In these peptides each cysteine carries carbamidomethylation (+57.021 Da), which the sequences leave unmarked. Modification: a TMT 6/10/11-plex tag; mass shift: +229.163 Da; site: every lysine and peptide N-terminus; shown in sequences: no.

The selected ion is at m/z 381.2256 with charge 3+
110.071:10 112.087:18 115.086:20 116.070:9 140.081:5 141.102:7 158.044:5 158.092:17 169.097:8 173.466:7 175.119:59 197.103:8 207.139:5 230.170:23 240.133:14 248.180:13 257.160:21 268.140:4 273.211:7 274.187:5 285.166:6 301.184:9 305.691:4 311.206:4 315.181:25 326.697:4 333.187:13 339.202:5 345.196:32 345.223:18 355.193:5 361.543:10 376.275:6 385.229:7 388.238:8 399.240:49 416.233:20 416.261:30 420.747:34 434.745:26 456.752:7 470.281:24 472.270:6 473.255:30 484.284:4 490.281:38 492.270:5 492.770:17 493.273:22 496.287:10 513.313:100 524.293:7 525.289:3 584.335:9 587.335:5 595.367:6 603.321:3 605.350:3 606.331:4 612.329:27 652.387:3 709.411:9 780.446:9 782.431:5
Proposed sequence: DAGRPAAVR
Estimated confidence: 99%
Modified residues: only the fixed ones
Formula: C45[13C]4H85N16[15N]O14
Precursor error: -1.5 ppm
Bond coverage: 8 of 8
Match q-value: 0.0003
From protein: Glucanase (CTHT_0050750, G0SD43)
Protein positions: 320-328
Protein's organism: Chaetomium thermophilum
Residues whose order the peaks leave open: none
What each peak is:
110.071 10 n/a
112.087 18 immonium R-NH3
115.086 20 n/a
116.070 9 n/a
140.081 5 n/a
141.102 7 int(PA-CO)
158.044 5 n/a
158.092 17 y1-NH3
169.097 8 int(PA)
173.466 7 n/a
175.119 59 y1
197.103 8 n/a
207.139 5 n/a
230.170 23 intact tag
240.133 14 int(PAA)
248.180 13 n/a
257.160 21 y5^2
268.140 4 n/a
273.211 7 n/a
274.187 5 y2
285.166 6 int(AGR)
301.184 9 n/a
305.691 4 n/a
311.206 4 n/a
315.181 25 b4^2
326.697 4 y6-NH3^2
333.187 13 n/a
339.202 5 int(PAAV)
345.196 32 b1
345.223 18 y3
355.193 5 b5-NH3^2
361.543 10 n/a
376.275 6 n/a
385.229 7 n/a
388.238 8 a2
399.240 49 y8^2
416.233 20 b2
416.261 30 y4
420.747 34 n/a
434.745 26 b7^2
456.752 7 n/a
470.281 24 n/a
472.270 6 n/a
473.255 30 b3
484.284 4 n/a
490.281 38 n/a
492.270 5 n/a
492.770 17 n/a
493.273 22 n/a
496.287 10 y5-NH3
513.313 100 y5
524.293 7 n/a
525.289 3 n/a
584.335 9 n/a
587.335 5 n/a
595.367 6 n/a
603.321 3 n/a
605.350 3 n/a
606.331 4 n/a
612.329 27 b4-NH3
652.387 3 y6-NH3
709.411 9 y7-NH3
780.446 9 y8-NH3
782.431 5 n/a

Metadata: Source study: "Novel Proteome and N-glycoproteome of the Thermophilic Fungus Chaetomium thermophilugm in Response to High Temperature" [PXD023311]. The specimen is from Thermochaetoides thermophila. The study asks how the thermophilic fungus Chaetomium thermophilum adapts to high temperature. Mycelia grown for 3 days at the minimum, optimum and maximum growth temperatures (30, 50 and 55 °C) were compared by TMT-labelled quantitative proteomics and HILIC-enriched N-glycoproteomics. Recorded for this sample: strain: CGMCC 3.17990; material: mycelium; medium: CCM medium; time: 3 days growth; temperature: 30, 50 and 55 °C mixed in one TMT set; fraction: 4. The protease here was trypsin. Setup: Q Exactive Plus, HCD.